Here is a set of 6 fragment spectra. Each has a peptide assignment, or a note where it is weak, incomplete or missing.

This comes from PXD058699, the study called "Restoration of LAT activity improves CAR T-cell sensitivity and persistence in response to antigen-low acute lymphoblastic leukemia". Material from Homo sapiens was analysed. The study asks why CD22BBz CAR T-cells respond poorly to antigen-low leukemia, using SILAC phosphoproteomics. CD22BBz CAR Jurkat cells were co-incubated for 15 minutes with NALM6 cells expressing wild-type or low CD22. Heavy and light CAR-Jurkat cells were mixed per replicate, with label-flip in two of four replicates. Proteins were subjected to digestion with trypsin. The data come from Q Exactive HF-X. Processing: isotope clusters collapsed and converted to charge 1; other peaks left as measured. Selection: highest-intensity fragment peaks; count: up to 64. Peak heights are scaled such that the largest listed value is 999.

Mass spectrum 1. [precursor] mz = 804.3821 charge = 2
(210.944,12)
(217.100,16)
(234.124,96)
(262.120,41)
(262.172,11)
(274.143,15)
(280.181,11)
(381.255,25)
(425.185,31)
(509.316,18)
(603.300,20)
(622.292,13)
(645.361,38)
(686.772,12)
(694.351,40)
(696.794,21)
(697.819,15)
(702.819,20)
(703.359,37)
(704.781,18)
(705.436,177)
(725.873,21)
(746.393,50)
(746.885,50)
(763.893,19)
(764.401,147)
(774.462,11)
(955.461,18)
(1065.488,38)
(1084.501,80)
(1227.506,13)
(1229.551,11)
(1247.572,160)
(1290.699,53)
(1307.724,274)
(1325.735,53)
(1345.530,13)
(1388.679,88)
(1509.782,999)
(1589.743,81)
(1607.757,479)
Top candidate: SDQR(+6)ENS(ph)PVQSIR(+6)
Conf.: 99%
Peak annotations: 1607.757 is p, 1307.724 is y(11)-H3PO4, 705.436 is y(6), 1388.679 is y(11)-NH3, 694.351 is y(11)-H2O 2+, 703.359 is y(11) 2+, 381.255 is y(3), 509.316 is y(4), 1227.506 is b(10), 622.292 is b(5), 774.462 is y(7)-H3PO4

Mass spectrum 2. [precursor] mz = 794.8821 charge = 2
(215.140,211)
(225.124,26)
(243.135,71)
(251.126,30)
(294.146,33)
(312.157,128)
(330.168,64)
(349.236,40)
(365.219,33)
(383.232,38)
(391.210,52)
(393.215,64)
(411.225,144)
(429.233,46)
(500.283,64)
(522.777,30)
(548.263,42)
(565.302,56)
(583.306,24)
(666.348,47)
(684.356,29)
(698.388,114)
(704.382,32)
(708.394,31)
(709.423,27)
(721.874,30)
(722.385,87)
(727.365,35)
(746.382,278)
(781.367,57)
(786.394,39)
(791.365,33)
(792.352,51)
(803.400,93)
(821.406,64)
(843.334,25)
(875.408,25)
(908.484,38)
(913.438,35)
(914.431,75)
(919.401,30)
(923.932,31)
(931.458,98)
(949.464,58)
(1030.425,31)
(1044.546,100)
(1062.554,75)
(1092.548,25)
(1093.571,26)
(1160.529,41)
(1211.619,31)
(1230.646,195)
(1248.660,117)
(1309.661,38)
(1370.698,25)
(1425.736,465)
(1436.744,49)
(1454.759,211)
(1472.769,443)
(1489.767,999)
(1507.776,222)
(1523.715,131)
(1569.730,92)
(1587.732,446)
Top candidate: EISVIQHTS(ph)SFEK(+4)
Conf.: 55%
Competing matches: EISVIQHTSS(ph)FEK(+4) - 40%
Peak annotations for the first candidate: 215.140 is a(2), 411.225 is b(4)-H2O, 312.157 is b(3)-H2O, 1248.660 is y(11)-H3PO4, 1062.554 is y(9)-H3PO4, 243.135 is b(2), 821.406 is y(7)-H3PO4, 330.168 is b(3), 949.464 is y(8)-H3PO4, 429.233 is b(4), 1160.529 is y(9), 908.484 is b(8), 1030.425 is y(8)-NH3, 1211.619 is b(11)-H3PO4, 919.401 is y(7), 684.356 is y(6)-H3PO4, 225.124 is b(2)-H2O, 583.306 is y(5)-H3PO4

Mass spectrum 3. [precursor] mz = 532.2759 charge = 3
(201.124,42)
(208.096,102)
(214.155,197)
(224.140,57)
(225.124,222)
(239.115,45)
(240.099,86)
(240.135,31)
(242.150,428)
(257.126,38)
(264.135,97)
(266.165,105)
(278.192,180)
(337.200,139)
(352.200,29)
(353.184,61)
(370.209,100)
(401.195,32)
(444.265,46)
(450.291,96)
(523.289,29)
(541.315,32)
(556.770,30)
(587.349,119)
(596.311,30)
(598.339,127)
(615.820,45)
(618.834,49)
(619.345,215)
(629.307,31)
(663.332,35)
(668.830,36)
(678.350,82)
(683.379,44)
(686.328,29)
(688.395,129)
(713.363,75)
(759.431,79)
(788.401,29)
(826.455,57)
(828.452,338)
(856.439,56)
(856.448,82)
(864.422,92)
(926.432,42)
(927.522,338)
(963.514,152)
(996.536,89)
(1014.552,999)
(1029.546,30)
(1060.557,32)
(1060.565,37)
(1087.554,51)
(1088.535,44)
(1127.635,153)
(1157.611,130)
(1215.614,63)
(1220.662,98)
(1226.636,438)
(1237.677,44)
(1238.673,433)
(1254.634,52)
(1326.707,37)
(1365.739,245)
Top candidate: LQQLSVS(ph)ATHLADK(+4)
Conf.: 99%
Peak annotations: 1014.552 is y(10)-H3PO4, 242.150 is b(2), 828.452 is y(8)-H3PO4, 927.522 is y(9)-H3PO4, 225.124 is b(2)-NH3, 214.155 is a(2), 1127.635 is y(11)-H3PO4, 337.200 is y(3), 688.395 is y(6), 587.349 is y(5), 266.165 is y(2), 370.209 is b(3), 450.291 is y(4), 759.431 is y(7), 353.184 is b(3)-NH3, 224.140 is b(2)-H2O, 239.115 is internal TH, 926.432 is y(8), 201.124 is internal LS, 257.126 is internal QQ, 668.830 is y(12)-NH3 2+, 556.770 is y(10) 2+, 352.200 is b(3)-H2O

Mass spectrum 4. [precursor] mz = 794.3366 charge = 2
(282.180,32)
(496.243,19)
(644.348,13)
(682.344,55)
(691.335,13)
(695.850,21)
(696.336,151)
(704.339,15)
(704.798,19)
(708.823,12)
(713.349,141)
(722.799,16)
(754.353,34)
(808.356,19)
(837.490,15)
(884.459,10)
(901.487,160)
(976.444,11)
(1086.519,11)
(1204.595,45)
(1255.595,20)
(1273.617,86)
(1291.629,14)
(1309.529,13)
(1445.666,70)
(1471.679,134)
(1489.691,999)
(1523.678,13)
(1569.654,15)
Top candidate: T(ph)DSTSDGR(+6)PAWM(ox)R(+6)
Conf.: 75%
Competing matches: TDS(ph)TSDGR(+6)PAWM(ox)R(+6) - 15%; other - 10%
Peak annotations for the first candidate: 901.487 is y(7), 1273.617 is y(11)-H2O, 682.344 is y(5), 1204.595 is y(10), 496.243 is y(3)-H2O, 808.356 is b(8)-H3PO4, 837.490 is y(7)-CH4SO, 1291.629 is y(11), 976.444 is b(10)-H3PO4, 1086.519 is y(9)-NH3, 884.459 is y(7)-NH3

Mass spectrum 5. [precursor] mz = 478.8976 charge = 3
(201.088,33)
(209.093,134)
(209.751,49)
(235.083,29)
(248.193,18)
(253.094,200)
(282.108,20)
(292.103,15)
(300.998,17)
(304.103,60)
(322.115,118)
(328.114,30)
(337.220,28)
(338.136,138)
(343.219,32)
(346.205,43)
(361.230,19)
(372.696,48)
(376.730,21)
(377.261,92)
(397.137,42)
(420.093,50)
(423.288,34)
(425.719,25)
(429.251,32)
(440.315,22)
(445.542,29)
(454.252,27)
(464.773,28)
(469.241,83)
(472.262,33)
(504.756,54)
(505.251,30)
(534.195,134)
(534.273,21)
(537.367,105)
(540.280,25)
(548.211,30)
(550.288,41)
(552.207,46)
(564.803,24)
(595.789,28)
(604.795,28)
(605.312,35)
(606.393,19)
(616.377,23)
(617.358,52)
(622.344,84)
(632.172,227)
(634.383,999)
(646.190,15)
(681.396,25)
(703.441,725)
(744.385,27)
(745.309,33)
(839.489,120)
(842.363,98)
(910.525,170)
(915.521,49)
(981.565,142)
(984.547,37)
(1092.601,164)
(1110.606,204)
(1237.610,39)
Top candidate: EPEAASSR(+6)GS(ph)PVR(+6)
Conf.: 80%
Competing matches: EPEAASS(ph)R(+6)GSPVR(+6) - 15%
Peak annotations for the first candidate: 1110.606 is y(11)-H3PO4, 910.525 is y(9)-H3PO4, 981.565 is y(10)-H3PO4, 338.136 is b(3)-H2O, 209.093 is b(2)-H2O, 839.489 is y(8)-H3PO4, 377.261 is y(3), 469.241 is y(8) 2+, 504.756 is y(9) 2+, 604.795 is y(11) 2+, 595.789 is y(11)-H2O 2+, 540.280 is y(10) 2+, 425.719 is y(7) 2+, 376.730 is y(7)-H3PO4 2+

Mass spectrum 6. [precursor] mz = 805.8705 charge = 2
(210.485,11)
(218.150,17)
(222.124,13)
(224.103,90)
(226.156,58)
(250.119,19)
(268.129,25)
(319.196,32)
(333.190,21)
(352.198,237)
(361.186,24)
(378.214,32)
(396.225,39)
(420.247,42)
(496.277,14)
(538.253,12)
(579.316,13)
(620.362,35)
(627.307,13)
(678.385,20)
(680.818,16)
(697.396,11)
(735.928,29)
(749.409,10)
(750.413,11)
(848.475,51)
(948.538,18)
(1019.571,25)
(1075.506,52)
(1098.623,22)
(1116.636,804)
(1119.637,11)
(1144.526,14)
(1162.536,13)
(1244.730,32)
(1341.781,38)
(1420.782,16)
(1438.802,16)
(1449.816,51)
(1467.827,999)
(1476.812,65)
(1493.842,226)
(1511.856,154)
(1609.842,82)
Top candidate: YSPTSPTYSPTT(ph)PK(+4)
Conf.: 35%
Competing matches: YSPTSPTYSPT(ph)TPK(+4) - 10%; other - 55%
Peak annotations for the first candidate: 1075.506 is y(9), 680.818 is y(12) 2+, 1144.526 is y(10)-H2O, 1162.536 is y(10), 627.307 is y(5), 538.253 is y(9) 2+